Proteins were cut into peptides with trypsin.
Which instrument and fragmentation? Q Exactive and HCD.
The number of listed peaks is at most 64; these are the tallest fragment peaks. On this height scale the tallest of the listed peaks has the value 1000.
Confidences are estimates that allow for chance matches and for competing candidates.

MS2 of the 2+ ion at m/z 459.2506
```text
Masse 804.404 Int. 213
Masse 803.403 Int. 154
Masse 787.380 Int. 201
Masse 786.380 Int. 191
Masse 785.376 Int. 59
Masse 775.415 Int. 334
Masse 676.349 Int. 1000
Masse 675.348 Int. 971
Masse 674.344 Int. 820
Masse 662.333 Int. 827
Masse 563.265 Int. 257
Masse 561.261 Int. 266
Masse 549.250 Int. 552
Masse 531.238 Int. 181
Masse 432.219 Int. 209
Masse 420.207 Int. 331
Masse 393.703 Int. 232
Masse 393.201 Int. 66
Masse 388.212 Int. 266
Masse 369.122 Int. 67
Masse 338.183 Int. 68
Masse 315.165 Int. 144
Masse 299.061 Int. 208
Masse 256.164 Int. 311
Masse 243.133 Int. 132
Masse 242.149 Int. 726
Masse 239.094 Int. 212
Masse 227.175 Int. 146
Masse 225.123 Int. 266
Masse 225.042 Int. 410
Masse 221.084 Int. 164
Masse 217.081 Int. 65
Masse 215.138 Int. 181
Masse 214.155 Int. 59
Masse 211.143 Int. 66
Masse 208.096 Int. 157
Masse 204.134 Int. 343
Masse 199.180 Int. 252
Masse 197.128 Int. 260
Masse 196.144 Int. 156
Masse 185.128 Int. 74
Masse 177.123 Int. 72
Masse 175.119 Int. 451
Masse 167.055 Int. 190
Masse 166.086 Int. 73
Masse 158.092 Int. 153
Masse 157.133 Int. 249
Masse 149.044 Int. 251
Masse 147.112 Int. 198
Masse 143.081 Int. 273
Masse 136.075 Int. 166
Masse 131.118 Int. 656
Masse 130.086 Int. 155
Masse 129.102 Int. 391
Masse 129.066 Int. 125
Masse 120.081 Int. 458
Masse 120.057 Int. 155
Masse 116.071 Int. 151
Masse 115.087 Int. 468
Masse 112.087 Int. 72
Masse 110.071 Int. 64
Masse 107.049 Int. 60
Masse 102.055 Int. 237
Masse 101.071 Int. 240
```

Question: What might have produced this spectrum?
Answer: AAILESEGK
Chance of being right: 0.99

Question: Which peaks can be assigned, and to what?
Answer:
| m/z | ion |
|---|---|
| 662.333 | y6 |
| 549.250 | y5 |
| 115.087 | a2 |
| 129.102 | y1-H2O |
| 204.134 | y2 |
| 775.415 | y7 |
| 420.207 | y4 |
| 256.164 | b3 |
| 143.081 | b2 |
| 388.212 | y7++ |
| 102.055 | imm E |
| 147.112 | y1 |
| 531.238 | y5-H2O |
| 130.086 | y1-NH3 |
| 315.165 | y3-H2O |

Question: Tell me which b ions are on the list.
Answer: b2 and b3.

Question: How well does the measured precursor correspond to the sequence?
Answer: The theoretical value, m/z 459.2506, yields a relative error of +0.1 ppm.

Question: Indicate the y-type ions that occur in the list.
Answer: y1, y2, y4, y5, y6 and y7.

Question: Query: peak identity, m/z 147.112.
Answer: The peak at m/z 147.112 is the ion y1, which here means the last residue (K), charge 1+.